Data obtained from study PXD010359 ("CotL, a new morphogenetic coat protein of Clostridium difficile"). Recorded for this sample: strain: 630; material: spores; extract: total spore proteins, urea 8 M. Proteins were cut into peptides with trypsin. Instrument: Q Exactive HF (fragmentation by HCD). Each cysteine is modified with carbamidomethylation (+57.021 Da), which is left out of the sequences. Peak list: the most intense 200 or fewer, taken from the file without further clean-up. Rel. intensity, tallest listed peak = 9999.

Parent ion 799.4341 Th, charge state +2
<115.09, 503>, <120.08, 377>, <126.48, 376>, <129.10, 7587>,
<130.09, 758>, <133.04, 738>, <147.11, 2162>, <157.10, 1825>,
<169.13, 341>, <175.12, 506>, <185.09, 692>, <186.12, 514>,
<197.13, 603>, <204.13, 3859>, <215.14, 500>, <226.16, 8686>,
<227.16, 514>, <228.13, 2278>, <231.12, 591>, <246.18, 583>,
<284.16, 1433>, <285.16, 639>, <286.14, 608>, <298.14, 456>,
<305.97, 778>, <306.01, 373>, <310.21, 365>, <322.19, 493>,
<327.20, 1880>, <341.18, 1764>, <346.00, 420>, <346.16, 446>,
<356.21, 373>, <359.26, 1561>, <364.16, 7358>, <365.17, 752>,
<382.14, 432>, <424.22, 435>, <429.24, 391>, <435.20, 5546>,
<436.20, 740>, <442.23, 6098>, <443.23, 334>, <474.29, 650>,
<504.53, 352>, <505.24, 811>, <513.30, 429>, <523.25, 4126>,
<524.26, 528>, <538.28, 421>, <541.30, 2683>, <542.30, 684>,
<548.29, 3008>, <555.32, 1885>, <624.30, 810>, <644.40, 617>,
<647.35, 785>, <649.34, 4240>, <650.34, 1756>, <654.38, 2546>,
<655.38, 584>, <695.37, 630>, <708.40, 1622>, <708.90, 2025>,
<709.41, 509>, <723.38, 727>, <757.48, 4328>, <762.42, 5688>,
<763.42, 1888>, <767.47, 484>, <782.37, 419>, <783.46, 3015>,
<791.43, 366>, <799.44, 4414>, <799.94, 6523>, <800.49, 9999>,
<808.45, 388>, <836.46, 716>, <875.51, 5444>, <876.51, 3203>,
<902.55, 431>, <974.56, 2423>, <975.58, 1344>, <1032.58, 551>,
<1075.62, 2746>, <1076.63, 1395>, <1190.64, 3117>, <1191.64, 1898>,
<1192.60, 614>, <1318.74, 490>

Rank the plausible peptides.
  (-17.03)-QAPKDTVILTLACGK	very strong, 99%

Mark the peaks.
129.10 -> y1-H2O, 130.09 -> y1-NH3, 133.04 -> imm C(cam), 147.11 -> y1, 186.12 -> y2-H2O, 197.13 -> int LT-H2O, 204.13 -> y2, 215.14 -> int LT, 226.16 -> int PK, 227.16 -> int PK isotope, 341.18 -> int PKD, 346.16 -> y3-H2O, 364.16 -> y3, 365.17 -> y3 isotope, 435.20 -> y4, 436.20 -> y4 isotope, 442.23 -> int PKDT, 443.23 -> int PKDT isotope, 505.24 -> b5-H2O, 523.25 -> b5, 541.30 -> int PKDTV, 542.30 -> int PKDTV isotope, 548.29 -> y5, 624.30 -> b6, 649.34 -> y6, 650.34 -> y6 isotope, 654.38 -> int PKDTVI, 655.38 -> int PKDTVI isotope, 708.40 -> y13++, 708.90 -> y13++ isotope, 709.41 -> y13++ 2nd isotope, 723.38 -> b7, 762.42 -> y7, 763.42 -> y7 isotope, 799.44 -> p++, 799.94 -> p++ isotope, 808.45 -> a8, 836.46 -> b8, 875.51 -> y8, 876.51 -> y8 isotope, 974.56 -> y9, 975.58 -> y9 isotope, 1032.58 -> b10-H2O, 1075.62 -> y10, 1076.63 -> y10 isotope, 1190.64 -> y11, 1191.64 -> y11 isotope, 1318.74 -> y12

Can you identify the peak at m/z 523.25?
You are looking at b5 at m/z 523.25, which corresponds to the first 5 residues (QAPKD), charge 1+.

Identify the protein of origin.
Hydroxylamine reductase (hcp, Q185V5), residues 402 to 416.